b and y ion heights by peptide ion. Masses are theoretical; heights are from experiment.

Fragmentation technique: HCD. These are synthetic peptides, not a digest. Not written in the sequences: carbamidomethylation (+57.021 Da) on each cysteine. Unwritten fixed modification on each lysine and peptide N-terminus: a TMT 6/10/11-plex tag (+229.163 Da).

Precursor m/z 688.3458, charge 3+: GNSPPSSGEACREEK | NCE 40
287.19 24 b1+
376.28 31 y1+
395.73 4 y4++
401.23 45 b2+
475.75 5 y5++
488.27 100 b3+
505.32 26 y2+
511.27 32 y6++
604.30 3 y8++
634.36 32 y3+
647.82 7 y9++
691.33 5 y10++
715.34 6 b12++
739.86 30 y11++
769.40 11 b6+
779.86 22 b13++
788.39 65 y12++
831.90 17 y13++
844.38 7 b14++
856.44 9 b7+
888.92 7 y14++
913.46 10 b8+
950.49 3 y5+
1021.53 7 y6+
1042.50 15 b9+
1113.54 6 b10+
1207.59 5 y8+
1273.57 3 b11+
1294.63 5 y9+
1381.66 6 y10+
1478.71 21 y11+
1575.76 8 y12+

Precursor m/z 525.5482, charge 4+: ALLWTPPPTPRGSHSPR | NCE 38
175.12 9 y1+
272.17 4 y2+
301.21 11 b1+
359.20 3 y3+
396.88 24 y11+++
414.29 36 b2+
429.23 15 y12+++
447.24 5 y8++
496.26 2 y4+
497.76 2 y9++
527.38 65 b3+
546.29 55 y10++
594.82 99 y11++
640.32 3 y6+
643.34 100 y12++
693.87 13 y13++
713.45 22 b4+
814.50 12 b5+
893.47 3 y8+

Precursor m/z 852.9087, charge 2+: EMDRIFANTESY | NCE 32
182.08 13 y1+
269.11 16 y2+
359.21 13 b1+
398.16 2 y3+
490.25 6 b2+
511.27 9 b6++
546.79 9 b7++
603.81 21 b8++
605.28 38 b3+
654.33 20 b9++
718.86 100 b10++
761.38 7 b4+
762.37 54 b11++
874.47 4 b5+
1021.53 6 b6+
1092.57 7 b7+
1100.54 36 y9+
1206.61 14 b8+
1215.56 4 y10+
1307.66 7 b9+
1346.60 19 y11+
1436.70 11 b10+